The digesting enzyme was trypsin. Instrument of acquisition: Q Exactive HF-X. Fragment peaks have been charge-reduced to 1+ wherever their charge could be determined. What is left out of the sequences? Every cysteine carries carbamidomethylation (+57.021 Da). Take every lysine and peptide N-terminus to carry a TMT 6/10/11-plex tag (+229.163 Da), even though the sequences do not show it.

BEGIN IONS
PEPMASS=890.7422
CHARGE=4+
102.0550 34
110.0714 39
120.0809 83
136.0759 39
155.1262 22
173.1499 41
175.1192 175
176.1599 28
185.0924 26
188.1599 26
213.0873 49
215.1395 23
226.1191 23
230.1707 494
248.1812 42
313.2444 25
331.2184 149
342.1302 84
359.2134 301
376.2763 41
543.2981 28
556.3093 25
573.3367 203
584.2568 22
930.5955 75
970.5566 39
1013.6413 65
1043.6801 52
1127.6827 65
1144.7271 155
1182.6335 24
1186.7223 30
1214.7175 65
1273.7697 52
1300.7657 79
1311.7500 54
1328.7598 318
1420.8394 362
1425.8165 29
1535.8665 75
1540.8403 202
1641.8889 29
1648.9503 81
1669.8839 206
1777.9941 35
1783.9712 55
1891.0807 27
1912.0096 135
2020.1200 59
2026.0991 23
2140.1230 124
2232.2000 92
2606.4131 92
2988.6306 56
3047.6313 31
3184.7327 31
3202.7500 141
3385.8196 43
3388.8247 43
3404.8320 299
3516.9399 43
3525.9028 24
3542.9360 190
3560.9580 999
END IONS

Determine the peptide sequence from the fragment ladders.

The precursor m/z of 890.7422 at charge 4+ translates to a neutral mass of 3558.940 Da.

y fragments, read from the C-terminus, starting with one water and one proton (19.018):
y1 175.1192: +156.1014 = R
y ion 573.3367: +398.2175 = an open gap
y ion 930.5955: +357.2588 = K(+229.16)
y ion 1043.6801: +113.0846 = L/I
y ion 1144.7271: +101.0470 = T
y ion 1273.7697: +129.0426 = E
y ion 1420.8394: +147.0697 = F
y ion 1535.8665: +115.0271 = D
y ion 1648.9503: +113.0838 = L/I
y ion 1777.9941: +129.0438 = E
y ion 1891.0807: +113.0866 = L/I
y ion 2020.1200: +129.0393 = E
y ion 2232.2000: +212.0800 = a gap that may be D + P (this step gives no order)
Intact peptide (MH+) less the final y ion: 1327.75 = an open gap

b ladder, read from the N-terminal end, beginning with a proton (1.007):
b1 359.2134: +358.2061 = E with the terminal +229.16
b3 543.2981: +184.0847 = a gap that may be P + S (this step gives no order)
b5 1013.6413: +470.3432 = a gap that may be K(+229.16) + L/I (this step gives no order)
b6 1127.6827: +114.0414 = N
b7 1214.7175: +87.0348 = S
b8 1328.7598: +114.0423 = N
b9 1425.8165: +97.0567 = P
b10 1540.8403: +115.0238 = D
b11 1669.8839: +129.0436 = E
b13 1912.0096: +242.1257 = a gap that may be E + L/I (this step gives no order)
b15 2140.1230: +228.1134 = a gap that may be D + L/I, or E + V (this step gives no order)

Reading, N- to C-terminus: E[gap 184.0847][gap 470.3432]NSNPDELELDFETLK[gap 398.2175]R (unresolved stretches are given as masses). Leu and Ile weigh the same, so both are written L.

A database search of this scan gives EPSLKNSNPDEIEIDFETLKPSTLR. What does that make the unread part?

184.0847 = PS (calculated 184.085)
470.3432 = LK[TMT6plex] (calculated 470.342)
398.2175 = PSTL (calculated 398.217)
Whole peptide: calculated 3558.939 Da, measured 3558.940.

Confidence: confident, 99%
Peak labels:
immonium E	102.0550
immonium F	120.0809
y1	175.1192
internal-PS	185.0924
internal-PD	213.0873
internal-TL	215.1395
whole tag	230.1707
a1	331.2184
internal-PDE	342.1302
b1	359.2134
b3	543.2981
y5-NH3	556.3093
y5	573.3367
internal-PDEIE	584.2568
y6	930.5955
b5	1013.6413
y7	1043.6801
b6	1127.6827
y8	1144.7271
a7	1186.7223
b7	1214.7175
y9	1273.7697
a8	1300.7657
b8	1328.7598
y10	1420.8394
b9	1425.8165
y11	1535.8665
b10	1540.8403
a11	1641.8889
y12	1648.9503
b11	1669.8839
y13	1777.9941
y14	1891.0807
b13	1912.0096
y15	2020.1200
b15	2140.1230
y17	2232.2000
y24-NH3	3184.7327
b24	3385.8196